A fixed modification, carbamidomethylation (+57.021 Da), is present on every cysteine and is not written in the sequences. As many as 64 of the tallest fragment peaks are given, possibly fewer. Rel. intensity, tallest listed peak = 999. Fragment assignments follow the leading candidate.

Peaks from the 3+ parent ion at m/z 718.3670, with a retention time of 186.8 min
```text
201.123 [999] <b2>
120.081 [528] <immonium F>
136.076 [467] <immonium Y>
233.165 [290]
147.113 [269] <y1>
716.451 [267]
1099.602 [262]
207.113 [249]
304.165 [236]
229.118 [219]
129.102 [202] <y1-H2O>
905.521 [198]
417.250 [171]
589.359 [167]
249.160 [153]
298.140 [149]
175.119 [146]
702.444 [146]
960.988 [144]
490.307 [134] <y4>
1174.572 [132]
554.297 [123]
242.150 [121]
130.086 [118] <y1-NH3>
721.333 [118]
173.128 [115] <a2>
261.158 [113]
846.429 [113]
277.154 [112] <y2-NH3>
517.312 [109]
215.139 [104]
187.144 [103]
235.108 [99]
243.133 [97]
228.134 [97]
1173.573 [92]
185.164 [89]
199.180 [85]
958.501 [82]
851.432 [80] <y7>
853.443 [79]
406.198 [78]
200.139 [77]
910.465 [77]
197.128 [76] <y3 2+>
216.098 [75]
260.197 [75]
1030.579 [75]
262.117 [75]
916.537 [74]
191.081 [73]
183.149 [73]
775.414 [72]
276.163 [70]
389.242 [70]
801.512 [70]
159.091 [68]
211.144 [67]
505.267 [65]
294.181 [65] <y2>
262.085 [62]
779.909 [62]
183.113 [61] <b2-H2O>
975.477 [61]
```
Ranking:
  VTPEEYAGQITLM[+15.9949]DVPVFK | probable, 90%
Formula: C98H153N21O31S | Calculated mass: 2152.0762 Da | Precursor error: +1.4 ppm | Share of listed intensity explained: 35% | Bond coverage: 6 of 18 | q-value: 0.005 | Organism: Homo sapiens | Residues whose order the peaks leave open: V1-T2, P3-L12, M13-V15

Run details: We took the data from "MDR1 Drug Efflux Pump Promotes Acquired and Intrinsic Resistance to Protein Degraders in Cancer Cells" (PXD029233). The sample was prepared from Homo sapiens. Recorded for this sample: strain: SUM159; material: cancer cells; resistance: MZ1-resistant; extract: total proteome. The protein sample was treated with trypsin for digestion. Fragmentation was carried out by HCD.